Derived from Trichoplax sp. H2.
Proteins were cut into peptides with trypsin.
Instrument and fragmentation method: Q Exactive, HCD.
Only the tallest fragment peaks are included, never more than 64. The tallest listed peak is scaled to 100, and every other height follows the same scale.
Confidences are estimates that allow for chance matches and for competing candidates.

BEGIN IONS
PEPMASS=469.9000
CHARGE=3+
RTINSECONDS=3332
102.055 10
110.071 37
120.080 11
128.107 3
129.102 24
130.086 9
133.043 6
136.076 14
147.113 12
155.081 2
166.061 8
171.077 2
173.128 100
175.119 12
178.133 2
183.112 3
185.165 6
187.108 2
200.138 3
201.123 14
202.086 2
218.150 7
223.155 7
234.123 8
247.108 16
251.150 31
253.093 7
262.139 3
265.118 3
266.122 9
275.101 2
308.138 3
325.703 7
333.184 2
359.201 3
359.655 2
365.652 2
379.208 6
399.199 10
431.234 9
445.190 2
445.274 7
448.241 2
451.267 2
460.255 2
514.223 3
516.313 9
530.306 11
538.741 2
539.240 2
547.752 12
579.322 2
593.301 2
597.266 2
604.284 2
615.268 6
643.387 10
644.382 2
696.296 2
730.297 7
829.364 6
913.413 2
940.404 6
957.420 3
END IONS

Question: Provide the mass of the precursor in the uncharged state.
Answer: Result 1406.678 Da; calc: (m/z − 1.00728) × 3.

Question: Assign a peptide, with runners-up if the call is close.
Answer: SLLHQVDTDHDK
Confidence: very high
Not ruled out: none in contention

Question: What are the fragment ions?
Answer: 110.07 [immonium H] | 129.10 [y1-H2O+] | 130.09 [y1-NH3+] | 147.11 [y1+] | 173.13 [a2+] | 183.11 [b2-H2O+] | 201.12 [b2+] | 223.16 [int LH-CO] | 251.15 [int LH] | 253.09 [int DH] | 262.14 [y2+] | 266.12 [int HQ] | 308.14 [y5++] | 365.65 [y6++] | 379.21 [int LHQ] | 399.20 [y3+] | 451.27 [b4+] | 514.22 [y4+] | 538.74 [y9-H2O++] | 539.24 [y9-NH3++] | 547.75 [y9++] | 579.32 [b5+] | 597.27 [y5-H2O+] | 604.28 [y10++] | 615.27 [y5+] | 730.30 [y6+] | 829.36 [y7+] | 940.40 [y8-NH3+] | 957.42 [y8+]